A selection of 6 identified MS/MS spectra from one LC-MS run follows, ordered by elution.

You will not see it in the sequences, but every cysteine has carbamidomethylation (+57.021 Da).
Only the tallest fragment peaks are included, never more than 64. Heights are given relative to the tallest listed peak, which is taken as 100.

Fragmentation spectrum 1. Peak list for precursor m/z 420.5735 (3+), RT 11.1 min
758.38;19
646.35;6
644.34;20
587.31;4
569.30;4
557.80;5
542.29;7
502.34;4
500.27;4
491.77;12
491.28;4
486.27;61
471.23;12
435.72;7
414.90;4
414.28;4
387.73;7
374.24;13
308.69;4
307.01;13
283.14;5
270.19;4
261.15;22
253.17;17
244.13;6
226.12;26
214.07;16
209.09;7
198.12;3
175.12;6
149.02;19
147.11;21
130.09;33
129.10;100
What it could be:
* LRTDTGNKINK [almost certain, 99%]
Precursor error: -0.5 ppm | Cleavages seen: 8 of 10 | Precursor neutral mass: 1258.699 Da | Residues the ladder does not order: L1-R2, T3-D4
Explained peaks: y1 = 147.11 | y2 = 261.15 | y3 = 374.24 | y4 = 502.34 | y5++ = 308.69 | y7++ = 387.73 | b2 = 270.19 | b4 = 486.27 | b5 = 587.31 | b6 = 644.34 | b7 = 758.38 | y1-H2O = 129.10 | y1-NH3 = 130.09 | y2-NH3 = 244.13 | b2-NH3 = 253.17 | b5-H2O = 569.30 | b9-H2O++ = 491.28 | b9-NH3++ = 491.77 | parent-NH3+++ = 414.90

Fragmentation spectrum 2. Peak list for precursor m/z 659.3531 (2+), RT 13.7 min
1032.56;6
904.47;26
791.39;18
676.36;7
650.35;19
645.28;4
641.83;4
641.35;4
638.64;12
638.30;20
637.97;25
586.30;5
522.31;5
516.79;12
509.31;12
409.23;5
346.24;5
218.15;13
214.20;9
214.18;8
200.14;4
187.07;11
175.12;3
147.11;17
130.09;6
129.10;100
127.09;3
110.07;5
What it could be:
* EGVKIDQSDKAK [almost certain, 99%]
Precursor error: -1.5 ppm | Cleavages seen: 8 of 11 | Precursor neutral mass: 1316.692 Da | Residues the ladder does not order: E1-G2, Q7-D9
Explained peaks: y1 = 147.11 | y2 = 218.15 | y3 = 346.24 | y6 = 676.36 | y7 = 791.39 | y8 = 904.47 | y9 = 1032.56 | y9++ = 516.79 | b2 = 187.07 | b11++ = 586.30 | y1-H2O = 129.10 | y1-NH3 = 130.09 | y2-H2O = 200.14 | b5-H2O = 509.31 | parent-H2O++ = 650.35

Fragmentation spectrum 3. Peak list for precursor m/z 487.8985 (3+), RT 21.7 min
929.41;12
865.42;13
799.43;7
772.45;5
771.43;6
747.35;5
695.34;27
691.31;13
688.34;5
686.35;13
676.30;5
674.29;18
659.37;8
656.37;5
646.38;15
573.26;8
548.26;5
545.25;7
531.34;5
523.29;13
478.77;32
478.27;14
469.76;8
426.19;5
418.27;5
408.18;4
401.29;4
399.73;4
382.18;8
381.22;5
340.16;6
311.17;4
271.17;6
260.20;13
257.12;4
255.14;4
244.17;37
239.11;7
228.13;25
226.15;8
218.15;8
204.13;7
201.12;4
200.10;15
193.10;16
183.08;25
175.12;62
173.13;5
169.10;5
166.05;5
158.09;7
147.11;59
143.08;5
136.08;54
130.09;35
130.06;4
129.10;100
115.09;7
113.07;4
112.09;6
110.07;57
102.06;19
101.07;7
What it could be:
* AQGYISM[+15.9949]GDAAHPK [almost certain, 99%]
Precursor error: +1.3 ppm | Cleavages seen: 8 of 13 | Precursor neutral mass: 1460.674 Da | Residues the ladder does not order: A1-Q2, Y4-I5, S6-M7, G8-D9
Explained peaks: y1 = 147.11 | y2 = 244.17 | y3 = 381.22 | y5 = 523.29 | y7 = 695.34 | y9 = 929.41 | b2 = 200.10 | b3 = 257.12 | y1-H2O = 129.10 | y1-NH3 = 130.09 | y2-H2O = 226.15 | y9-CH4SO = 865.42 | b2-NH3 = 183.08 | b3-H2O = 239.11 | Imm-Q = 101.07 | Imm-H = 110.07 | Imm-Y = 136.08

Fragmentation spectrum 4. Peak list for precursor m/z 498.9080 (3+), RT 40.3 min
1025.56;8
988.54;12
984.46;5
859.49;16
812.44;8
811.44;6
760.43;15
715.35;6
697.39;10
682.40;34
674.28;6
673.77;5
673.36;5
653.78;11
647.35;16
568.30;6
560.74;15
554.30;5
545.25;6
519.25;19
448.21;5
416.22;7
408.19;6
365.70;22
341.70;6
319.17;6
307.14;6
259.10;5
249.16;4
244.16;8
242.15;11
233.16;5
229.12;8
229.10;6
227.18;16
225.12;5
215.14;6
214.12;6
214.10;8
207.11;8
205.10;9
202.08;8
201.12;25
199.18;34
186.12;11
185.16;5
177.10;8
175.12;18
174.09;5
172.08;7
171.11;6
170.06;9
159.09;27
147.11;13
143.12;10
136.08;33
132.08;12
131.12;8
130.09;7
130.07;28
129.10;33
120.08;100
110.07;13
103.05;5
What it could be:
* LGIYADM[+15.9949]GLHTCK [highly likely, 90%]
Precursor error: +1.0 ppm | Cleavages seen: 6 of 12 | Precursor neutral mass: 1493.702 Da | Residues the ladder does not order: L1-G2, I3-M7, G8-L9
Explained peaks: y1 = 147.11 | y2 = 307.14 | y3 = 408.19 | y4 = 545.25 | y6 = 715.35 | b2 = 171.11 | y1-H2O = 129.10 | y1-NH3 = 130.09 | y9-CH4SO = 984.46 | a2 = 143.12 | Imm-H = 110.07 | Imm-Y = 136.08

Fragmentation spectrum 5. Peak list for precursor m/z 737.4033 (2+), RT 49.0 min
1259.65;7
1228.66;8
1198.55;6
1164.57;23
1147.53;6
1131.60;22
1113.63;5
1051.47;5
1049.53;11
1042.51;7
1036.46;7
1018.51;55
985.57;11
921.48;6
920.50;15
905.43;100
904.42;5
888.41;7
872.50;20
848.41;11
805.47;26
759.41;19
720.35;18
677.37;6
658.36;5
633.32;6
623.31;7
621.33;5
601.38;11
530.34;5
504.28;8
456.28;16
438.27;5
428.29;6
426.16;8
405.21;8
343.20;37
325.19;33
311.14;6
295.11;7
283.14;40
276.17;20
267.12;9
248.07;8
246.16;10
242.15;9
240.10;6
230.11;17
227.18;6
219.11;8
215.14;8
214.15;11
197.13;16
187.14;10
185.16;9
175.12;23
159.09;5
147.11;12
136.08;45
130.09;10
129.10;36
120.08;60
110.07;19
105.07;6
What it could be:
* ITQLLGQSEVETR [highly likely, 90%]
Precursor error: +5.8 ppm | Cleavages seen: 11 of 12 | Precursor neutral mass: 1472.792 Da | Residues the ladder does not order: I1-T2
Explained peaks: y1 = 175.12 | y2 = 276.17 | y3 = 405.21 | y4 = 504.28 | y5 = 633.32 | y6 = 720.35 | y7 = 848.41 | y8 = 905.43 | y9 = 1018.51 | y10 = 1131.60 | y11 = 1259.65 | b2 = 215.14 | b3 = 343.20 | b4 = 456.28 | y8-NH3 = 888.41 | y11-H2O++ = 621.33 | b2-H2O = 197.13 | b3-H2O = 325.19 | b4-H2O = 438.27 | a2 = 187.14 | a4 = 428.29 | internal QL-CO = 214.15 | internal LL = 227.18 | internal TQ = 230.11 | internal QL = 242.15

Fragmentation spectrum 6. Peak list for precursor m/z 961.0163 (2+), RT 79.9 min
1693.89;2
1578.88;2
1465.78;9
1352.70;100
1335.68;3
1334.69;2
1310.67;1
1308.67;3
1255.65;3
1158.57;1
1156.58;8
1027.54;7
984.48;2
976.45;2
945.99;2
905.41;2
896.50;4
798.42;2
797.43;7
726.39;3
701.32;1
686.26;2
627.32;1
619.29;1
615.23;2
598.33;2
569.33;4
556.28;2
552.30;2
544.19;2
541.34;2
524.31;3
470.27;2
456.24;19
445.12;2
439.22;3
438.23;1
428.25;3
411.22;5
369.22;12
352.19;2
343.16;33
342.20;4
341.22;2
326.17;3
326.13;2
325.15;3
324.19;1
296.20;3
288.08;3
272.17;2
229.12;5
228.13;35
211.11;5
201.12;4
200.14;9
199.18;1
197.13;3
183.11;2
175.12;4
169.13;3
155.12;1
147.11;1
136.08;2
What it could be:
* NLDLLPVEMVAQQTPPR [almost certain, 99%]
Precursor error: +2.2 ppm | Cleavages seen: 15 of 16 | Precursor neutral mass: 1920.018 Da | Residues the ladder does not order: N1-L2
Explained peaks: y1 = 175.12 | y2 = 272.17 | y3 = 369.22 | y4 = 470.27 | y5 = 598.33 | y6 = 726.39 | y7 = 797.43 | y8 = 896.50 | y9 = 1027.54 | y10 = 1156.58 | y11 = 1255.65 | y12 = 1352.70 | y13 = 1465.78 | y14 = 1578.88 | y15 = 1693.89 | b2 = 228.13 | b3 = 343.16 | b4 = 456.24 | b5 = 569.33 | y12-H2O = 1334.69 | y12-NH3 = 1335.68 | b2-NH3 = 211.11 | b3-H2O = 325.15 | b3-NH3 = 326.13 | b4-H2O = 438.23 | b4-NH3 = 439.22 | b5-NH3 = 552.30 | a2 = 200.14 | a4 = 428.25 | internal PV-CO = 169.13 | internal PV = 197.13 | internal PVE = 326.17 | internal LDL = 342.20 | internal PVEMV = 556.28 | internal PVEMVA = 627.32

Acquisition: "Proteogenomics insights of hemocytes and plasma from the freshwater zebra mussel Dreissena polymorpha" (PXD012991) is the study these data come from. The sample was taken from Dreissena polymorpha. Peptides were produced with trypsin as the protease. The data come from Q Exactive.